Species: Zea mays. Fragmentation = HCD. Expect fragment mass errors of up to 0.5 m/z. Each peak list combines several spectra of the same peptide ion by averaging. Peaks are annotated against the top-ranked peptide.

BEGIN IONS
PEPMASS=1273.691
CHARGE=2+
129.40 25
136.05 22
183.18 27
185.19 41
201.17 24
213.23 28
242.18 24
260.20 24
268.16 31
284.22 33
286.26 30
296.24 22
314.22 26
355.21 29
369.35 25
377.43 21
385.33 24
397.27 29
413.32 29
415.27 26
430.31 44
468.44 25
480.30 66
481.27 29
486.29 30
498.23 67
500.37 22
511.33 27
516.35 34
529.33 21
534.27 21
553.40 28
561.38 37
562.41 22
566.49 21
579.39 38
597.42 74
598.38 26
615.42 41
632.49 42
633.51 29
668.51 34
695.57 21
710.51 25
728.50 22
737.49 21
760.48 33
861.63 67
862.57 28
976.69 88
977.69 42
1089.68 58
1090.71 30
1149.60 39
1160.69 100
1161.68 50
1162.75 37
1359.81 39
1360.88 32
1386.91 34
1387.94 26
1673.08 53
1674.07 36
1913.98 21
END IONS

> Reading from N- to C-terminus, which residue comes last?
Lysine (K).

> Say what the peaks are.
{"y2": 260.20, "y4": 430.31, "y5": 561.38, "y6": 632.49, "y8": 760.48, "y9": 861.63, "y10": 976.69, "y11": 1089.68, "y14": 1386.91, "y17": 1673.08, "b5": 534.27, "y4-NH3": 413.32, "b2-H2O": 213.23, "b3-H2O": 314.22, "b4-H2O": 415.27, "b5-H2O": 516.35, "b6-H2O": 615.42, "b7-H2O": 728.50, "y12 or b11": 1160.69, "y9 isotope": 862.57, "y10 isotope": 977.69, "y11 isotope": 1090.71, "y14 isotope": 1387.94, "y17 isotope": 1674.07}

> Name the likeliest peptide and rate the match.
ETTTTVLQGTQLLAIDTGAAMGLLK - firm

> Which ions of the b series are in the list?
b5.

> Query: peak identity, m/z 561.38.
m/z 561.38 is labelled y5, which refers to the last 5 residues (MGLLK), charge 1+.